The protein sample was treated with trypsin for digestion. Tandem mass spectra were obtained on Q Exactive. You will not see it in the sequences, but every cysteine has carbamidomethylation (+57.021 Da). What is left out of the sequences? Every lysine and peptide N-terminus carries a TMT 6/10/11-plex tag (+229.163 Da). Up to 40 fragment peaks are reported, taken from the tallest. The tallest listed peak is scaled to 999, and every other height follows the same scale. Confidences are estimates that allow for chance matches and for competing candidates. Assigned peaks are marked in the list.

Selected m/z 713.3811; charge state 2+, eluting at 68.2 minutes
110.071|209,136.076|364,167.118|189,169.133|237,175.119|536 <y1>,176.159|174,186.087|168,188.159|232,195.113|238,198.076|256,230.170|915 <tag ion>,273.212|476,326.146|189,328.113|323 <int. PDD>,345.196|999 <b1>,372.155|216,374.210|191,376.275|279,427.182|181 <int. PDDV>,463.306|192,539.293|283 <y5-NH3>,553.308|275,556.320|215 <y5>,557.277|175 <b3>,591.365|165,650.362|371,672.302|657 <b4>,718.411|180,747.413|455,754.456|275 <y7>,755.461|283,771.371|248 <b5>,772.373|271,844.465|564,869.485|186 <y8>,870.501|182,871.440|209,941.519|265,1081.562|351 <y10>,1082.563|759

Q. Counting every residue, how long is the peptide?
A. Residue count: 11.

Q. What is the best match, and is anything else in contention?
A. DPDDVVPVGQR
Certainty: secure, 99%

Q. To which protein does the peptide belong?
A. Integral membrane protein 2B (ITM2B, Q9Y287), residues 40 to 50.

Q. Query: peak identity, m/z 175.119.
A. The peak at m/z 175.119 belongs to y1, i.e. the last residue (R), charge 1+.

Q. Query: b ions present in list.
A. b1, b3, b4 and b5.